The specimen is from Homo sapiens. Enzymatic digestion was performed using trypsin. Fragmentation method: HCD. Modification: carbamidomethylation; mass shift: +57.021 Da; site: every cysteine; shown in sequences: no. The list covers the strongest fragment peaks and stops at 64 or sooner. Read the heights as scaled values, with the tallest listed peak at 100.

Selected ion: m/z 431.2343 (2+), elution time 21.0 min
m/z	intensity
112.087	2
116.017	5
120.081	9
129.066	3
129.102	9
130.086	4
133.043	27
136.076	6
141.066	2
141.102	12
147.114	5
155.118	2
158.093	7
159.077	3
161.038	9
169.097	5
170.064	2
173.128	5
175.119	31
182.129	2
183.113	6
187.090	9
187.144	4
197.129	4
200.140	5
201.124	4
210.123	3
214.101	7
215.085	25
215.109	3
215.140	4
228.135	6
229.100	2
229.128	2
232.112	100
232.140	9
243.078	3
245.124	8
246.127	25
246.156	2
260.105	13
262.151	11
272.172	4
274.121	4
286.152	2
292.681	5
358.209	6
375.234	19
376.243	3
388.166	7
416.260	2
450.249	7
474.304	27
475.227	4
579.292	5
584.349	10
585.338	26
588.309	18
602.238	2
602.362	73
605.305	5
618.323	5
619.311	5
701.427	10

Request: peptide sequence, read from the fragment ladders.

Since the precursor at m/z 431.2343 has charge 2+, its neutral mass is 860.454 Da.

y ladder from the C-terminus, baseline water + proton = 19.018:
y1 175.119: +156.101 = R
y2 262.151: +87.032 = S
y3 375.234: +113.083 = L/I
y4 474.304: +99.070 = V
y5 602.362: +128.058 = Q
y6 701.427: +99.065 = V
MH+ minus the last y ion: 160.03 = C(+57.02)

b-ion ladder, read starting at the N-terminus, from a single proton (1.007):
b2 260.105: +259.098 = a gap that fits C(+57.02) + V, or M + Q (order open)
b3 388.166: +128.061 = Q

The matched sequence, CVQVLSR, has a theoretical mass of 860.454 Da. Note that the steps do not separate L from I.

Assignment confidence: high, 99%
Assignments: 112.09 [imm(R-NH3)], 133.04 [a1], 158.09 [y1-NH3], 173.13 [int(LS-CO)], 175.12 [y1], 183.11 [int(LS-H2O)], 200.14 [int(VQ-CO)], 201.12 [int(LS)], 228.14 [int(VQ)], 232.11 [a2], 245.12 [y2-NH3], 260.11 [b2], 262.15 [y2], 292.68 [y5-H2O 2+], 358.21 [y3-NH3], 375.23 [y3], 388.17 [b3], 474.30 [y4], 584.35 [y5-H2O], 585.34 [y5-NH3], 602.36 [y5], 701.43 [y6]